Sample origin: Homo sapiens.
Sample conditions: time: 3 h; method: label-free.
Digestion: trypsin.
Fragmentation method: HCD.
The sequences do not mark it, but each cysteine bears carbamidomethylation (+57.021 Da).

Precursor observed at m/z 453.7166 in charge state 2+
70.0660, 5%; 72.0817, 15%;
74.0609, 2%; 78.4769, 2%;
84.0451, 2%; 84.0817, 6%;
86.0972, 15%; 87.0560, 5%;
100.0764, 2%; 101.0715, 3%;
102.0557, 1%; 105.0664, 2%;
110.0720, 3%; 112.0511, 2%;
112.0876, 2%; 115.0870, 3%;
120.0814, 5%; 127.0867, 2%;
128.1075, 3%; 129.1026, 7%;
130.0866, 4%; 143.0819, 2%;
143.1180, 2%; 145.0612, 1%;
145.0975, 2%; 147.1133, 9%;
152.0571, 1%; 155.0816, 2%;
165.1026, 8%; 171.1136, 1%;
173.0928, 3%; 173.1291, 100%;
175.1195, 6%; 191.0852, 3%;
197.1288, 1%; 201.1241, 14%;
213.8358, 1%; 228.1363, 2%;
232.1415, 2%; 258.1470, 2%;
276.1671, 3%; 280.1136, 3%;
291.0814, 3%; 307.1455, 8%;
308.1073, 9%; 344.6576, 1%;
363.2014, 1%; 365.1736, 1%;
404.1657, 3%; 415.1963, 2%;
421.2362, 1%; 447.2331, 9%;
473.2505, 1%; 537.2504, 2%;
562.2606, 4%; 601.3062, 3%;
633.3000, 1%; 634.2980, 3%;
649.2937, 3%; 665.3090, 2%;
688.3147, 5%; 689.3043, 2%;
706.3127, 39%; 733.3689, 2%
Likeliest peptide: SIGSDSQGR 99%
Formula: C34H59N13O16
Calculated mass: 905.4203 Da
Share of listed intensity explained: 57%
Bonds covered: 6 of 8
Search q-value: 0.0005
Protein match: Pericentriolar material 1 protein (PCM1, Q15154)
Species: Homo sapiens
Measured neutral mass: 905.419 Da
Order not shown by the fragments: S1-I2, S6-Q7
Peak identities: 173.1291 = a2, 706.3127 = y7, 86.0972 = imm L/I, 201.1241 = b2, 447.2331 = y4, 175.1195 = y1, 562.2606 = y5, 649.2937 = y6, 101.0715 = imm Q, 232.1415 = y2, 258.1470 = b3, 112.0876 = imm R-NH3, 143.1180 = int. IG-CO, 84.0451 = imm Q-NH3, 344.6576 = y7-H2O++, 145.0612 = int. GS, 171.1136 = int. IG